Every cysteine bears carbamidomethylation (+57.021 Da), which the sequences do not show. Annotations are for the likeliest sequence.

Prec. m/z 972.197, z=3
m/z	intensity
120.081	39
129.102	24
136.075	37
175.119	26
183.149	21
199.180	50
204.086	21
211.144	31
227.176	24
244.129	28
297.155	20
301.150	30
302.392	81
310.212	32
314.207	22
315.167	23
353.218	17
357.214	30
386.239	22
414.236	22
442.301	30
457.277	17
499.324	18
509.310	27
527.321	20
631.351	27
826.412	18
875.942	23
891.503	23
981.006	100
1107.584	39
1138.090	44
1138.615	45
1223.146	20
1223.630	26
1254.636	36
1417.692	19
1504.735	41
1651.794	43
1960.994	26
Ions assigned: y1 175.119; y5 631.351; y7 891.503; y9 1107.584; y10 1254.636; y11 1417.692; y12 1504.735; y13 1651.794; y13^2+ 826.412; y14^2+ 875.942; y16 1960.994; y16^2+ 981.006; y20^2+ 1138.090; y22^2+ 1223.146; b2 227.176; b3 314.207; b6 527.321; y3-H2O 414.236; b4-H2O 353.218; b6-H2O 509.310; a2 199.180; a6 499.324; internal-IP-CO 183.149; internal-IP 211.144; internal-SGV 244.129; internal-SGVG 301.150; internal-PIV 310.212; internal-IGGS 315.167; internal-LSGV 357.214; internal-PIVF 457.277; imm(F) 120.081; imm(Y) 136.075; y22^2+ isotope 1223.630
Putative peptide: LLSGVGIGGSIPIVFSYFSEFLAQEKR
Assignment confidence: 0.99
Chemical formula: C137H212N32O38 | Backbone bonds with an ion: 15 of 26 | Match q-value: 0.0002 | Observed mass: 2913.569 Da | Residues whose order the peaks leave open: G4-V5, G8-I11, P12-I13, S19-E20, F21-L22, A23-K26

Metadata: The study's record names Mus musculus and Rattus norvegicus. Conditions of this sample: material: brain membrane fraction; treatment: none (input membranes); method: Q Exactive HF-X, HCD top25. Digestion: trypsin. Fragmentation type: HCD.